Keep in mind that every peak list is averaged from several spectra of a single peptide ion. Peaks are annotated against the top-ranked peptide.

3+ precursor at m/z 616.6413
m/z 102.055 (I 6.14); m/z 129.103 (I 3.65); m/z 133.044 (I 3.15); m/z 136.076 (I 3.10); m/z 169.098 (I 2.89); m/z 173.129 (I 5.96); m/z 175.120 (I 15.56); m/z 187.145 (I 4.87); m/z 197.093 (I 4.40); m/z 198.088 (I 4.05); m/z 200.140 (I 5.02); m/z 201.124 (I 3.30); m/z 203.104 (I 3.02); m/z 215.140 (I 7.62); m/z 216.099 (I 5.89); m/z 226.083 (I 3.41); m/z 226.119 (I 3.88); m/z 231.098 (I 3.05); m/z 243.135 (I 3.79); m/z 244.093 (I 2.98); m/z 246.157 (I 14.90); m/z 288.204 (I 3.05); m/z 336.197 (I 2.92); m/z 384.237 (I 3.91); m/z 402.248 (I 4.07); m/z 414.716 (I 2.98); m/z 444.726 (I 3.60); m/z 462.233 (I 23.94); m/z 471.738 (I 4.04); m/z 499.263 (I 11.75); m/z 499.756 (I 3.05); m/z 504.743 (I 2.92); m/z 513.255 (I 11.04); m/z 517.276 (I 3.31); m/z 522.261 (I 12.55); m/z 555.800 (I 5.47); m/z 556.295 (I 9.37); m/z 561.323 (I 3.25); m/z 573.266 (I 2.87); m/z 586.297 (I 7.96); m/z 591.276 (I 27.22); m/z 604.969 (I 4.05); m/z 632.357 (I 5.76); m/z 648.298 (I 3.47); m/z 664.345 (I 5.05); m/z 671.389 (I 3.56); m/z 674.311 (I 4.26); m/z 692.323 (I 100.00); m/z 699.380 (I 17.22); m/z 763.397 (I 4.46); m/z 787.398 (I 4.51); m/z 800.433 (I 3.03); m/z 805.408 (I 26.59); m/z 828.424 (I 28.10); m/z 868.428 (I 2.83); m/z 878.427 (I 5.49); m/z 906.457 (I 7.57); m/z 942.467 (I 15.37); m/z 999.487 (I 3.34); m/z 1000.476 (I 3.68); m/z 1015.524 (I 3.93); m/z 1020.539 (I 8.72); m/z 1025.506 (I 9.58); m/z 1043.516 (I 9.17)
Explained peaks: {"175.12": "y1", "246.16": "y2", "462.23": "y4", "591.28": "y5", "692.32": "y6", "805.41": "y7", "906.46": "y8", "384.24": "b3", "499.26": "b4", "586.30": "b5", "699.38": "b6", "828.42": "b7", "414.72": "b7^2+", "942.47": "b8", "471.74": "b8^2+", "1043.52": "b9", "522.26": "b9^2+", "573.27": "y5-18", "674.31": "y6-18", "787.40": "y7-18", "444.73": "y8-18^2+", "1025.51": "b9-18", "513.26": "b9-18^2+", "200.14": "a2", "671.39": "a6", "800.43": "a7", "1015.52": "a9", "173.13": "internal SL-28", "187.15": "internal TL-28", "198.09": "internal NT-18", "201.12": "internal SL", "203.10": "internal TE-28", "215.14": "internal TL", "216.10": "internal NT", "226.08": "internal EN-18", "231.10": "internal TE", "243.14": "internal LE", "244.09": "internal EN", "102.06": "imm(E)"}
Top candidate: NLRDSLENTLTESEAR
Reliability: high
Modified residues: none

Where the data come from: Species sampled: Homo sapiens. Fragmentation mode: HCD.